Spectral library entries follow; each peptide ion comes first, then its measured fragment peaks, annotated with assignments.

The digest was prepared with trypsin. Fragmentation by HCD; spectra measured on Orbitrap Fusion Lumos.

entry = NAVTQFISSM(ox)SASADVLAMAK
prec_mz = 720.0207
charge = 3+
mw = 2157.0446
peak_mz|rel. int.|annotation
158.092|13|a2
159.091|6|
168.397|6|
175.118|5|
178.258|23|
178.267|100|
185.301|7|
186.086|10|b2
199.179|10|
202.301|6|
212.102|6|internal-ASA-H2O
226.117|6|
227.101|7|
230.113|14|internal-ASA
240.297|7|
242.149|19|
272.426|6|
284.545|7|
285.155|15|b3
300.167|7|
304.095|10|
341.218|25|
349.189|9|y3
373.600|8|
398.937|8|
424.254|12|
425.239|11|
442.265|18|
486.292|9|
520.313|11|
533.311|9|y5
537.339|22|
539.754|7|
555.349|9|
644.368|10|
661.327|14|b6
661.847|10|
702.417|14|
712.053|7|
718.387|12|
724.318|7|
747.407|9|y7
753.427|9|
773.901|9|
774.414|11|b7
782.411|9|
793.360|9|
818.445|10|y8
874.954|9|
875.453|18|
905.475|37|y9
925.801|8|
949.485|9|
976.518|10|y10
1055.541|8|
1063.542|18|y11
1384.640|13|y14
1675.280|9|
Certainty: firm

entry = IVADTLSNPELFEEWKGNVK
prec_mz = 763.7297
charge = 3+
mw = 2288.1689
peak_mz|rel. int.|annotation
178.256|6|
178.264|88|
185.164|100|a2
187.144|14|
199.107|7|
213.159|42|b2
215.139|9|
217.081|7|
227.102|9|
246.127|12|
263.139|49|
270.107|12|internal-ADT-H2O
274.122|22|
288.118|20|internal-ADT
289.095|11|
300.137|6|
311.171|9|
312.154|6|
334.177|6|
339.203|7|
340.186|7|internal-PEL
364.148|5|
373.189|21|
383.192|12|
388.165|6|
399.204|8|
401.202|10|internal-ADTL
402.179|28|
410.239|12|
417.244|16|y4
430.210|8|
471.182|6|
473.254|39|
501.248|73|internal-EWKG
545.341|11|y5
569.289|5|
599.345|6|
689.858|6|y11^2
731.418|13|y6
738.379|29|y12^2
738.879|30|y12^2+i
745.338|6|internal-PELFEE
795.400|14|y13^2
838.915|17|y14^2
860.465|14|y7
895.956|11|
945.982|7|y16^2
946.479|10|y16^2+i
948.467|6|
955.429|6|
989.503|22|y8
1004.002|8|
1039.014|27|y18^2
1111.574|7|
1136.570|23|y9
1249.664|11|y10
1250.657|14|y10+i
1334.229|6|
1378.690|7|y11
1475.746|58|y12
1589.796|6|y13
1590.792|9|y13+i
1676.824|10|y14
1677.820|18|y14+i
Certainty: firm

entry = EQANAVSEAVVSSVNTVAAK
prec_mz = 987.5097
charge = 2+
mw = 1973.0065
peak_mz|rel. int.|annotation
171.269|7|
177.316|7|
178.257|8|
178.267|92|
186.087|9|internal-AN
212.102|8|
213.079|6|
218.149|16|y2
240.097|37|b2-H2O
244.696|9|
252.060|8|
257.124|18|internal-ANA
258.108|18|b2
287.098|27|
289.186|22|y3
297.118|10|
311.134|16|b3-H2O
335.273|7|
341.218|24|
355.161|12|
372.188|10|internal-NAVS
380.155|9|
388.255|13|y4
397.183|8|
398.240|12|
400.181|10|
425.177|18|b4-H2O
426.159|7|b4-NH3
454.276|8|
485.270|11|
496.214|67|b5-H2O
514.226|30|b5
542.292|23|
595.282|19|b6-H2O
596.266|12|b6-NH3
603.346|25|y6
613.292|12|b6
627.170|8|
669.356|10|
789.445|28|y8
876.476|61|y9
965.950|9|
969.949|8|
975.545|59|y10
978.461|19|
999.480|10|b10
1013.419|9|
1074.612|37|y11
1145.651|37|y12
1274.692|21|y13
1343.708|10|y14-H2O
1344.700|11|y14-NH3
1361.724|100|y14
1460.788|36|y15
1531.843|9|y16
1532.825|15|
1574.750|11|
1633.717|9|
Certainty: firm

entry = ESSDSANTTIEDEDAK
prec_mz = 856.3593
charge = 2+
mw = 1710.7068
peak_mz|rel. int.|annotation
147.112|5|y1
159.076|5|internal-SA
171.076|12|
175.071|5|internal-SS
178.266|44|
181.060|9|
189.086|6|a2
199.071|19|b2-H2O
200.138|6|y2-H2O
203.065|13|internal-SD
216.097|7|internal-NT
217.081|10|b2
218.149|25|y2
268.092|7|
272.087|16|internal-SSD-H2O
286.102|14|b3-H2O
290.098|14|internal-SSD
333.176|20|y3
337.114|5|
343.123|8|
355.124|8|
359.118|5|
365.108|6|
383.119|12|
401.129|15|b4-H2O
419.139|7|b4
444.206|7|y4-H2O
452.139|10|
462.218|28|y4
470.151|26|
488.161|33|b5-H2O
489.148|5|internal-EDED
506.172|5|b5
513.192|5|
523.178|5|
541.189|12|
559.198|12|b6-H2O
577.244|37|y5
638.203|6|
688.276|11|y6-H2O
706.287|58|y6
730.805|6|
757.264|5|
774.291|10|b8-H2O
819.285|6|
819.371|56|y7
838.854|5|
839.321|6|
858.307|6|
902.404|6|y8-H2O
920.418|63|y8
971.391|5|
985.444|7|
1021.465|64|y9
1117.500|12|y10-H2O
1118.485|29|y10-NH3
1135.507|100|y10
1189.522|13|y11-NH3
1206.543|48|y11
1276.556|13|y12-NH3
1293.577|33|y12
1391.571|5|y13-NH3
1408.602|14|y13
1495.627|10|y14
Certainty: firm